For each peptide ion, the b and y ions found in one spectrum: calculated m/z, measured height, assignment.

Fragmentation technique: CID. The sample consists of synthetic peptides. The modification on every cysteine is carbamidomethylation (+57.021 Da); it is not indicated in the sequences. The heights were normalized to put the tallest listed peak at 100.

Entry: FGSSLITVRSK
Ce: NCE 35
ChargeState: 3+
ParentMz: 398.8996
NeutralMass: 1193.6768
(961.547, 1%) b9
(816.530, 1%) y7
(706.377, 1%) b7
(703.446, 2%) y6
(605.329, 1%) b6
(590.362, 14%) y5
(524.793, 52%) b10 2+
(524.311, 100%) y10 2+
(495.801, 63%) y9 2+
(492.245, 5%) b5
(489.314, 4%) y4
(481.277, 1%) b9 2+
(452.285, 12%) y8 2+
(408.769, 3%) y7 2+
(390.246, 2%) y3
(379.161, 1%) b4
(352.227, 5%) y6 2+
(295.685, 7%) y5 2+
(292.129, 2%) b3
(245.161, 1%) y4 2+
(234.145, 1%) y2
(205.097, 15%) b2
(147.113, 1%) y1
$$$$

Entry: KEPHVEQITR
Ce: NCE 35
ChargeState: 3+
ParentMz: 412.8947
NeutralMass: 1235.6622
(979.532, 1%) y8
(961.510, 1%) b8
(882.479, 1%) y7
(848.426, 1%) b7
(745.420, 15%) y6
(720.367, 1%) b6
(646.352, 51%) y5
(591.325, 5%) b5
(554.791, 12%) y9 2+
(531.783, 3%) b9 2+
(517.309, 63%) y4
(492.257, 35%) b4
(490.270, 100%) y8 2+
(481.259, 7%) b8 2+
(441.743, 34%) y7 2+
(424.717, 5%) b7 2+
(389.251, 24%) y3
(373.214, 32%) y6 2+
(360.687, 19%) b6 2+
(355.198, 2%) b3
(323.680, 1%) y5 2+
(296.166, 11%) b5 2+
(276.167, 16%) y2
(259.158, 4%) y4 2+
(258.145, 5%) b2
(246.632, 8%) b4 2+
(195.129, 2%) y3 2+
(178.102, 1%) b3 2+
(175.119, 8%) y1
(129.576, 7%) b2 2+
$$$$

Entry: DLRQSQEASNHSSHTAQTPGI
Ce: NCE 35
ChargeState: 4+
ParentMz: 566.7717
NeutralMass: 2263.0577
(1249.592, 1%) y12
(1018.481, 1%) y19 2+
(1015.480, 1%) b9
(998.490, 1%) y10
(989.952, 1%) b18 2+
(940.430, 1%) y18 2+
(939.428, 1%) b17 2+
(928.448, 1%) b8
(911.458, 1%) y9
(876.401, 1%) y17 2+
(875.399, 1%) b16 2+
(857.411, 1%) b7
(824.426, 1%) y8
(789.356, 1%) b14 2+
(768.856, 1%) y15 2+
(728.369, 1%) b6
(720.827, 1%) b13 2+
(711.662, 100%) b20 3+
(704.334, 1%) y14 2+
(692.654, 1%) b19 3+
(687.367, 2%) y7
(679.323, 3%) y19 3+
(677.311, 1%) b12 2+
(668.816, 1%) y13 2+
(660.304, 90%) b18 3+
(633.795, 1%) b11 2+
(627.289, 3%) y18 3+
(626.621, 2%) b17 3+
(625.300, 1%) y12 2+
(600.310, 1%) b5
(586.320, 1%) y6
(584.603, 1%) y17 3+
(583.935, 1%) b16 3+
(568.278, 1%) y11 2+
(560.256, 1%) b15 3+
(555.592, 9%) y16 3+
(526.573, 1%) b14 3+
(515.282, 3%) y5
(513.278, 4%) b4
(512.906, 4%) y15 3+
(499.749, 1%) y10 2+
(480.887, 1%) b13 3+
(469.892, 1%) y14 3+
(456.233, 1%) y9 2+
(451.876, 1%) b12 3+
(446.213, 1%) y13 3+
(429.209, 1%) b7 2+
(422.866, 1%) b11 3+
(417.202, 1%) y12 3+
(412.717, 1%) y8 2+
(387.224, 1%) y4
(385.219, 1%) b3
(379.188, 1%) y11 3+
(364.688, 1%) b6 2+
(286.176, 13%) y3
(257.143, 1%) b4 2+
(229.118, 1%) b2
(193.113, 1%) b3 2+
(189.123, 1%) y2
$$$$

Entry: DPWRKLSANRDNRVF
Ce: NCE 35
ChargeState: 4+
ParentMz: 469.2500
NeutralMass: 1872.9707
(920.470, 1%) y7
(805.419, 1%) b13 2+
(796.446, 1%) b6
(738.413, 1%) y12 2+
(727.368, 1%) b12 2+
(683.362, 1%) b5
(670.347, 1%) b11 2+
(660.363, 1%) y11 2+
(650.326, 1%) y5
(612.833, 1%) b10 2+
(596.315, 4%) y10 2+
(586.989, 3%) y14 3+
(570.305, 1%) b14 3+
(554.638, 11%) y13 3+
(539.773, 10%) y9 2+
(535.299, 1%) y4
(496.257, 1%) y8 2+
(492.611, 2%) y12 3+
(485.248, 1%) b12 3+
(460.738, 2%) y7 2+
(447.234, 1%) b11 3+
(440.577, 100%) y11 3+
(421.256, 1%) y3
(403.717, 3%) y6 2+
(399.166, 1%) b3
(398.727, 1%) b6 2+
(397.879, 1%) y10 3+
(360.184, 1%) y9 3+
(342.185, 1%) b5 2+
(331.174, 1%) y8 3+
(318.843, 1%) b8 3+
(295.164, 1%) b7 3+
(278.137, 1%) b4 2+
(269.480, 1%) y6 3+
(268.153, 1%) y4 2+
(266.154, 1%) b6 3+
(265.155, 1%) y2
(228.459, 1%) b5 3+
(213.087, 1%) b2
(211.132, 1%) y3 2+
(166.086, 1%) y1
$$$$

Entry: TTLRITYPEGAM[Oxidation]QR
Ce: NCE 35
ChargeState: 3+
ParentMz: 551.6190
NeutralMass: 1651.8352
(1350.672, 1%) b12
(1203.637, 1%) b11
(1181.562, 1%) y10
(1132.600, 1%) b10
(1075.578, 2%) b9
(1068.478, 1%) y9
(967.430, 3%) y8
(946.536, 1%) b8
(849.483, 60%) b7
(804.367, 26%) y7
(776.401, 1%) y13 2+
(739.869, 2%) b13 2+
(725.877, 27%) y12 2+
(707.314, 9%) y6
(686.420, 16%) b6
(675.840, 3%) b12 2+
(669.335, 4%) y11 2+
(602.322, 4%) b11 2+
(591.285, 1%) y10 2+
(585.372, 2%) b5
(578.271, 28%) y5
(566.803, 2%) b10 2+
(538.293, 16%) b9 2+
(534.743, 1%) y9 2+
(521.250, 5%) y4
(484.219, 25%) y8 2+
(473.771, 5%) b8 2+
(472.288, 2%) b4
(450.213, 5%) y3
(425.245, 9%) b7 2+
(402.687, 100%) y7 2+
(343.713, 5%) b6 2+
(316.187, 1%) b3
(303.178, 2%) y2
(289.639, 4%) y5 2+
(261.129, 1%) y4 2+
(225.610, 1%) y3 2+
(203.103, 2%) b2
(175.119, 1%) y1
$$$$

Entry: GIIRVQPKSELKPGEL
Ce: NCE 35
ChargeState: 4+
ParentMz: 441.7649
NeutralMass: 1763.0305
(872.472, 1%) y8
(785.440, 1%) y7
(752.454, 1%) b14 2+
(675.417, 1%) b12 2+
(667.425, 1%) b6
(662.877, 1%) y12 2+
(656.398, 1%) y6
(613.343, 1%) y11 2+
(611.369, 1%) b11 2+
(569.677, 1%) y15 3+
(549.314, 4%) y10 2+
(544.986, 29%) b15 3+
(543.314, 1%) y5
(539.366, 3%) b5
(531.982, 100%) y14 3+
(501.972, 1%) b14 3+
(500.787, 1%) y9 2+
(494.288, 3%) y13 3+
(490.306, 1%) b9 2+
(450.614, 1%) b12 3+
(446.790, 1%) b8 2+
(436.740, 1%) y8 2+
(415.219, 1%) y4
(409.231, 1%) y11 3+
(407.915, 1%) b11 3+
(382.742, 1%) b7 2+
(370.221, 1%) b10 3+
(366.545, 1%) y10 3+
(334.216, 2%) b6 2+
(334.194, 2%) y9 3+
(327.206, 1%) b9 3+
(318.166, 1%) y3
(284.197, 1%) b3
(272.160, 1%) y5 2+
(270.187, 1%) b5 2+
(261.145, 1%) y2
(220.653, 1%) b4 2+
(171.113, 3%) b2
(132.102, 1%) y1
$$$$

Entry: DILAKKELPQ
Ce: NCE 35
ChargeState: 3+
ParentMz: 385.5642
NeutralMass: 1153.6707
(911.556, 1%) b8
(813.483, 1%) y7
(798.472, 1%) b7
(742.446, 1%) y6
(669.429, 1%) b6
(614.351, 2%) y5
(541.334, 3%) b5
(520.329, 7%) y9 2+
(504.808, 16%) b9 2+
(486.256, 3%) y4
(456.282, 15%) b8 2+
(413.239, 2%) b4
(407.245, 47%) y7 2+
(399.740, 7%) b7 2+
(371.727, 14%) y6 2+
(357.213, 18%) y3
(342.202, 17%) b3
(335.218, 3%) b6 2+
(271.171, 6%) b5 2+
(244.129, 12%) y2
(229.118, 100%) b2
(147.076, 13%) y1
$$$$

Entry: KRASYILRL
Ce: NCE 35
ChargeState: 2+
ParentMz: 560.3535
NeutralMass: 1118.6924
(991.605, 1%) y8
(988.605, 1%) b8
(835.504, 82%) y7
(832.504, 36%) b7
(764.466, 15%) y6
(719.420, 30%) b6
(677.434, 5%) y5
(606.336, 6%) b5
(514.371, 19%) y4
(496.306, 82%) y8 2+
(494.806, 100%) b8 2+
(443.272, 7%) b4
(416.756, 9%) b7 2+
(401.287, 8%) y3
(360.214, 4%) b6 2+
(356.240, 3%) b3
(339.221, 2%) y5 2+
(288.203, 5%) y2
(285.203, 18%) b2
$$$$

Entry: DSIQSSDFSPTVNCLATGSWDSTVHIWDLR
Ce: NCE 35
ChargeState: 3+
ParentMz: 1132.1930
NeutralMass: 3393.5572
(1823.812, 2%) b17
(1743.845, 1%) y15
(1722.764, 3%) b16
(1672.808, 2%) y14
(1651.727, 5%) b15
(1640.272, 1%) y29 2+
(1596.756, 2%) y28 2+
(1571.760, 2%) y13
(1554.188, 6%) b28 2+
(1540.214, 9%) y27 2+
(1538.643, 6%) b14
(1514.739, 2%) y12
(1476.185, 100%) y26 2+
(1427.707, 2%) y11
(1403.635, 3%) b26 2+
(1378.612, 6%) b13
(1264.569, 11%) b12
(1241.627, 4%) y10
(1166.063, 7%) y20 2+
(1165.501, 5%) b11
(1126.600, 1%) y9
(1115.539, 20%) y19 2+
(1066.005, 81%) y18 2+
(1039.568, 8%) y8
(1008.983, 13%) y17 2+
(967.400, 24%) b9
(938.521, 7%) y7
(928.968, 9%) y16 2+
(880.368, 11%) b8
(872.426, 14%) y15 2+
(839.452, 13%) y6
(836.908, 22%) y14 2+
(786.384, 9%) y13 2+
(757.873, 8%) y12 2+
(733.300, 6%) b7
(714.357, 3%) y11 2+
(702.393, 5%) y5
(621.317, 3%) y10 2+
(618.273, 3%) b6
(589.309, 6%) y4
(531.241, 4%) b5
(520.288, 2%) y8 2+
(469.764, 1%) y7 2+
(444.209, 3%) b4
(420.230, 1%) y6 2+
(403.230, 2%) y3
(316.150, 1%) b3
$$$$

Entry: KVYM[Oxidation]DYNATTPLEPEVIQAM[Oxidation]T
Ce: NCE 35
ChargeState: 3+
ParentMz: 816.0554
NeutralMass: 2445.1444
(1542.714, 3%) b13
(1516.756, 1%) y14
(1445.719, 1%) y13
(1413.672, 1%) b12
(1344.672, 3%) y12
(1300.588, 3%) b11
(1243.624, 25%) y11
(1203.535, 34%) b10
(1164.050, 8%) b20 2+
(1146.571, 3%) y10
(1102.487, 17%) b9
(1090.533, 12%) b19 2+
(1055.014, 8%) b18 2+
(1033.487, 7%) y9
(1001.440, 10%) b8
(990.985, 21%) b17 2+
(934.443, 10%) b16 2+
(930.403, 5%) b7
(904.444, 47%) y8
(884.909, 3%) b15 2+
(820.387, 4%) b14 2+
(816.360, 1%) b6
(807.392, 100%) y7
(771.861, 48%) b13 2+
(707.340, 23%) b12 2+
(678.349, 12%) y6
(653.296, 6%) b5
(650.798, 8%) b11 2+
(602.271, 15%) b10 2+
(579.281, 12%) y5
(551.747, 6%) b9 2+
(538.269, 3%) b4
(501.223, 5%) b8 2+
(466.197, 8%) y4
(391.234, 1%) b3
(338.138, 2%) y3
(327.152, 2%) b5 2+
(267.101, 3%) y2
(228.171, 1%) b2
$$$$

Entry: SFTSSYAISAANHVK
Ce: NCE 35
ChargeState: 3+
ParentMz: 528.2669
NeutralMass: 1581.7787
(1200.553, 1%) b12
(1160.606, 1%) y11
(1073.574, 1%) y10
(1015.473, 1%) b10
(944.436, 1%) b9
(910.510, 1%) y9
(857.404, 1%) b8
(839.473, 20%) y8
(748.381, 8%) y14 2+
(744.320, 2%) b7
(726.389, 80%) y7
(673.283, 1%) b6
(669.310, 1%) b13 2+
(639.357, 21%) y6
(624.323, 100%) y12 2+
(580.807, 28%) y11 2+
(568.320, 27%) y5
(537.291, 9%) y10 2+
(510.219, 20%) b5
(497.283, 13%) y4
(455.759, 6%) y9 2+
(423.187, 2%) b4
(420.240, 17%) y8 2+
(383.240, 4%) y3
(363.698, 31%) y7 2+
(336.155, 12%) b3
(320.182, 9%) y6 2+
(284.664, 2%) y5 2+
(249.145, 1%) y4 2+
(246.181, 4%) y2
(235.108, 76%) b2
(147.113, 1%) y1
$$$$

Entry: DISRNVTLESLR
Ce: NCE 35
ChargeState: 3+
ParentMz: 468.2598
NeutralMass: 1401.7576
(1115.569, 1%) b10
(1087.622, 1%) y9
(1028.537, 1%) b9
(931.521, 1%) y8
(899.495, 2%) b8
(817.478, 1%) y7
(786.410, 15%) b7
(718.409, 26%) y6
(685.363, 15%) b6
(644.373, 1%) y11 2+
(617.362, 58%) y5
(614.830, 1%) b11 2+
(587.831, 100%) y10 2+
(586.294, 8%) b5
(558.288, 8%) b10 2+
(544.315, 4%) y9 2+
(504.278, 67%) y4
(472.251, 2%) b4
(466.264, 1%) y8 2+
(450.251, 32%) b8 2+
(409.243, 2%) y7 2+
(393.709, 1%) b7 2+
(375.235, 28%) y3
(316.150, 1%) b3
(288.203, 4%) y2
(252.642, 1%) y4 2+
(236.629, 1%) b4 2+
(229.118, 14%) b2
(175.119, 3%) y1
(144.605, 1%) y2 2+
$$$$